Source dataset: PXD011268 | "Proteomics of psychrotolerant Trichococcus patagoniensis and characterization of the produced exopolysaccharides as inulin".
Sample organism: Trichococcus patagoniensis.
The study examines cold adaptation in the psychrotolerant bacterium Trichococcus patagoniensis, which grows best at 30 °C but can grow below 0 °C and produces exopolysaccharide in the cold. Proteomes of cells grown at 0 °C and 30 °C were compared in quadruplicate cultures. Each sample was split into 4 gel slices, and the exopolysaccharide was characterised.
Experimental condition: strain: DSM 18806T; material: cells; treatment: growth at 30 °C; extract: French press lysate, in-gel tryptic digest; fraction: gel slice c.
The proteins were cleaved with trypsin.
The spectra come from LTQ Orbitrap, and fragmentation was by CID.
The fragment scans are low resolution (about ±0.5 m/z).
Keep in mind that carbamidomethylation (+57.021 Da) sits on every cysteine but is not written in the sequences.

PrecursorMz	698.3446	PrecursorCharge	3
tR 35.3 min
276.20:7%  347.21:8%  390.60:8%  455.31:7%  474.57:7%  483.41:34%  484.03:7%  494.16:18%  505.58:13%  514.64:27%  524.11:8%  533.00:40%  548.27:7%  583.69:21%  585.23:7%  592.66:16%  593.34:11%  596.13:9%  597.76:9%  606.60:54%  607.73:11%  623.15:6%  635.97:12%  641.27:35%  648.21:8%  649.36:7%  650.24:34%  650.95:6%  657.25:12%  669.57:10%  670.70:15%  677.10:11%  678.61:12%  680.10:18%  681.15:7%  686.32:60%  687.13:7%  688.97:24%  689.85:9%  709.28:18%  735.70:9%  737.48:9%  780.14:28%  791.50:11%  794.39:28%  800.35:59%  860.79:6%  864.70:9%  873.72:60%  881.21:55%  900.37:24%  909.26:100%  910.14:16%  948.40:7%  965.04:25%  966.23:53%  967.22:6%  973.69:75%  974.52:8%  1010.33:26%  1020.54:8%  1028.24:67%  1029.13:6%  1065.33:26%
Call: HTIIMLAEGVM(ox)SGNEFAEK
Confidence in the match: 0.99
Next best: none close
PTMs: oxidation on M11 | Explained intensity: 74% | Bonds covered: 14 of 18 | Species: Trichococcus patagoniensis
Ion assignments: 276.20 y2 | 347.21 y3 | 494.16 y4 | 623.15 y5 | 794.39 y7 | 881.21 y8 | 1028.24 y9 | 514.64 y9 2+ | 592.66 y11 2+ | 657.25 y12 2+ | 596.13 b5 | 709.28 b6 | 780.14 b7 | 390.60 b7 2+ | 455.31 b8 2+ | 966.23 b9 | 483.41 b9 2+ | 1065.33 b10 | 533.00 b10 2+ | 606.60 b11 2+ | 650.24 b12 2+ | 678.61 b13 2+ | 735.70 b14 2+ | 800.35 b15 2+ | 873.72 b16 2+ | 973.69 b18 2+ | 583.69 y11-H2O 2+ | 648.21 y12-H2O 2+ | 948.40 b9-H2O | 474.57 b9-H2O 2+ | 524.11 b10-H2O 2+ | 597.76 b11-H2O 2+ | 641.27 b12-H2O 2+ | 864.70 b16-H2O 2+ | 900.37 b17-H2O 2+ | 909.26 b8 or b17 2+ | 967.22 b9 isotope | 1029.13 y9 isotope